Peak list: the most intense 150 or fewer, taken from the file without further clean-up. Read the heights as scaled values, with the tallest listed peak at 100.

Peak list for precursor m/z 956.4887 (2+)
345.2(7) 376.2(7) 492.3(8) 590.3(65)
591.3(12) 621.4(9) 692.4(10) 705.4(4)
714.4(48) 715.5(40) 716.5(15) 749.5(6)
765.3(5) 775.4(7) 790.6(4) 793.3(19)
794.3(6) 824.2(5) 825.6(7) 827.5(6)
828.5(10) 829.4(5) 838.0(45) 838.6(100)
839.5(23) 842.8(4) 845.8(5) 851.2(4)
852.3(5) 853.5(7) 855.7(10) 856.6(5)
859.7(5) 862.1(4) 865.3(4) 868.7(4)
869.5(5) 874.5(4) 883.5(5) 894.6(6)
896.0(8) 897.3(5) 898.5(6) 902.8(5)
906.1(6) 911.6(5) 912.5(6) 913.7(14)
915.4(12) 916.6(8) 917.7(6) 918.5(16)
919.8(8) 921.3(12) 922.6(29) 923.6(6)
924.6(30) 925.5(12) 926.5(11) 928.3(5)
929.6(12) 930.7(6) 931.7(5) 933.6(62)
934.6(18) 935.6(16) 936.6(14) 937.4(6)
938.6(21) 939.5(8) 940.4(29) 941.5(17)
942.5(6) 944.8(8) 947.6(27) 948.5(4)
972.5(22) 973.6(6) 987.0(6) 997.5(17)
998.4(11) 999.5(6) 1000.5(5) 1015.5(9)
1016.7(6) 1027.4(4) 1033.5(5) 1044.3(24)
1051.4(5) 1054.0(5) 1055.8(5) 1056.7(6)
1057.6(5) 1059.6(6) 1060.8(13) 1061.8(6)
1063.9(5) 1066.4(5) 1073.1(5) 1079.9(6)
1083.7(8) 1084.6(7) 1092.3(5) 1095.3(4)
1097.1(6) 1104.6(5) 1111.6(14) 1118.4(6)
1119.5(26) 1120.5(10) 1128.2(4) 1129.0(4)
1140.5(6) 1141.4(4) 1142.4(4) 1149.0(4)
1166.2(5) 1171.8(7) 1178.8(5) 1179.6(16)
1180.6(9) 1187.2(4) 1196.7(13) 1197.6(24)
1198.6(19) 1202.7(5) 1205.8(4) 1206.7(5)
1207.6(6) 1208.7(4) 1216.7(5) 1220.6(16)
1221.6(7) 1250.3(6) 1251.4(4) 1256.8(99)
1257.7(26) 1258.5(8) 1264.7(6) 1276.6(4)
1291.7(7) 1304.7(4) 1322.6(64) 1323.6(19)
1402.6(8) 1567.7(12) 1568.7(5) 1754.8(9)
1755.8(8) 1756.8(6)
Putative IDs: {"[+229.1629]-DFT[+27.9949]ATFGPLDSLNTR": "90%"}
Modifications: a TMT 6/10/11-plex tag on the N-terminus and formylation on T3
Elemental formula: C82[13C]4H131N20[15N]O28
Monoisotopic mass: 1910.9577 Da
Mass error: +2.7 ppm
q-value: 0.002
Species: Homo sapiens
Measured neutral mass: 1910.963 Da
Order not shown by the fragments: P8-L9, S11-R15
Fragment ions: 590.3 y5; 705.4 y6; 915.4 y8; 972.5 y9; 1119.5 y10; 1220.6 y11; 1291.7 y12; 1567.7 y14; 345.2 b1; 492.3 b2; 621.4 b3; 692.4 b4; 793.3 b5; 940.4 b6; 997.5 b7; 1207.6 b9; 1322.6 b10; 898.5 y8-17; 1202.7 y11-18; 1402.6 y13-18; 775.4 b5-18; 765.3 a5; 912.5 a6; 1179.6 a9; 947.6 precursor-18^2+; 591.3 y5 iso1; 794.3 b5 iso1; 916.6 y8 iso1; 941.5 b6 iso1; 973.6 y9 iso1; 998.4 b7 iso1; 1120.5 y10 iso1; 1208.7 b9 iso1; 1221.6 y11 iso1; 1323.6 b10 iso1; 1568.7 y14 iso1

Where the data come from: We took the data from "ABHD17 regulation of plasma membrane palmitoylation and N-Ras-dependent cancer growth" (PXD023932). Species sampled: Homo sapiens. The sample: strain: OCI-AML3; material: cells. Proteins were digested with trypsin. Fragmentation = CID. Expect fragment mass errors of up to 0.5 m/z.